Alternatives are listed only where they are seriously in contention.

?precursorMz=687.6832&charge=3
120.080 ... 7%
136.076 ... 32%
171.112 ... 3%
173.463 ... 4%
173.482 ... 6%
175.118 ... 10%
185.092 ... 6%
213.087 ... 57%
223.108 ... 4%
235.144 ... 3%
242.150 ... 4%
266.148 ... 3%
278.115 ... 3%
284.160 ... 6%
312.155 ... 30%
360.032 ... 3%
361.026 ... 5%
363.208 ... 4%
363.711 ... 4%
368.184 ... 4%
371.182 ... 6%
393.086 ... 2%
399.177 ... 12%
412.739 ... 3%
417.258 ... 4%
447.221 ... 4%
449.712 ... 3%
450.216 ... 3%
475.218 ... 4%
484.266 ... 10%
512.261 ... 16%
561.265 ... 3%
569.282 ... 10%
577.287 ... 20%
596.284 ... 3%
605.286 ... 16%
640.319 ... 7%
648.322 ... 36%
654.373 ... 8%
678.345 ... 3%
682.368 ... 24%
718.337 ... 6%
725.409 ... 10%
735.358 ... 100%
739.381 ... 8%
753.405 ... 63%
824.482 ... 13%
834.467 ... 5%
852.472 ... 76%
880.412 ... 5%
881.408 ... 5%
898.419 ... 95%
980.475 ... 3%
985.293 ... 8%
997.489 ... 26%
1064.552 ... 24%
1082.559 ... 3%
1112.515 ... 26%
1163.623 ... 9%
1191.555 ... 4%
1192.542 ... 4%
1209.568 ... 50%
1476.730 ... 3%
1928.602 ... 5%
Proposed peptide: GFGHIGIAVPDVYSAC[+57.0215]K[+114.0429]R - 0.99
Molecular formula: C91H141N27O26S | Theoretical neutral mass: 2060.0262 Da | Error: +0.8 ppm | Matched intensity: 90% | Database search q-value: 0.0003 | Organism: Mus musculus | Observed mass: 2060.028 Da | Residues whose order the peaks leave open: G1-H4
Matched peaks:
mz,ion
120.080,imm(F)
136.076,imm(Y)
171.112,int(IG)
175.118,y1
185.092,int(PD-CO)
213.087,int(PD)
242.150,int(GIA)
312.155,int(VPD)
368.184,y5 2+
371.182,a4
399.177,b4
417.258,y2
449.712,y6 2+
450.216,y6 2+ 13C
475.218,int(PDVY)
484.266,a5
512.261,b5
569.282,b6
577.287,y3
596.284,y9-H2O 2+
605.286,y9 2+
648.322,y4
654.373,a7
682.368,b7
718.337,y5-NH3
725.409,a8
735.358,y5
753.405,b8
824.482,a9
834.467,b9-H2O
852.472,b9
880.412,y6-H2O
881.408,y6-H2O 13C
898.419,y6
997.489,y7
1064.552,b11
1112.515,y8
1163.623,b12
1191.555,y9-H2O
1192.542,y9-NH3
1209.568,y9

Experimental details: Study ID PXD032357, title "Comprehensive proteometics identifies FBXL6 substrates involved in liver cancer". The analysed material came from Mus musculus. Recorded for this sample: material: liver tissue; health: hepatocellular carcinoma. Cleaved with trypsin. The instrument in this experiment was Orbitrap Fusion; ions were fragmented by HCD.